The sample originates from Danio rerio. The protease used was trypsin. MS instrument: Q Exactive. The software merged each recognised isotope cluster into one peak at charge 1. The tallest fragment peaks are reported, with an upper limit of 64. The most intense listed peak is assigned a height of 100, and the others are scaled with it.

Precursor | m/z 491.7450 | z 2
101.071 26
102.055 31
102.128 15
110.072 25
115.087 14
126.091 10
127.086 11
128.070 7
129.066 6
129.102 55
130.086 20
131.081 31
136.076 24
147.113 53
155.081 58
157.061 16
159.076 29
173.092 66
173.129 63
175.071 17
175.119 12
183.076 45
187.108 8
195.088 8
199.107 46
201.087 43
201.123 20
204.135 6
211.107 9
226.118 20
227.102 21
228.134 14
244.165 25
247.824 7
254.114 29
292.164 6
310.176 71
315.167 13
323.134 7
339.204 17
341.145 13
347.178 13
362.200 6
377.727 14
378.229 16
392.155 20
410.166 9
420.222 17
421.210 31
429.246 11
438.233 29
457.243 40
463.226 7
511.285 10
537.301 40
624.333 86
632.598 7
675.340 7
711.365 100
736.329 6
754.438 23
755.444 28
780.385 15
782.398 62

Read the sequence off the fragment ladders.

Given a precursor m/z of 491.7450 and a charge of 2+, the neutral mass equals 981.475 Da.

y ions, from the C-terminus, starting at water plus a proton (19.018):
y1 147.113: +128.095 = K
y2 310.176: +163.063 = Y
y3 438.233: +128.057 = Q
y4 537.301: +99.068 = V
y5 624.333: +87.032 = S
y6 711.365: +87.032 = S
y7 782.398: +71.033 = A
From the last y ion to the intact peptide (MH+): 200.08 = a gap that could be A + E

So far the sequence reads <gap 200.08>ASSVQYK, with masses in place of the unread parts.

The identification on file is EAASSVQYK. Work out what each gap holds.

200.08: EA, 200.080 by calculation
Its calculated mass is 981.477 Da, and the precursor gives 981.475.

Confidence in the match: 0.99
Identified fragments:
147.113: y1 +K
310.176: y2 +Y
438.233: y3 +Q
537.301: y4 +V
624.333: y5 +S
711.365: y6 +S
782.398: y7 +A
201.087: b2 +EA
129.102: y1-H2O
130.086: y1-NH3
292.164: y2-H2O
420.222: y3-H2O
421.210: y3-NH3
347.178: y6-H2O++
183.076: b2-H2O
254.114: b3-H2O
341.145: b4-H2O
102.055: a1
173.092: a2
131.081: internal AS-CO
157.061: internal SS-H2O
159.076: internal AS
175.071: internal SS
187.108: internal SV
228.134: internal VQ
315.167: internal SVQ
101.071: imm Q
136.076: imm Y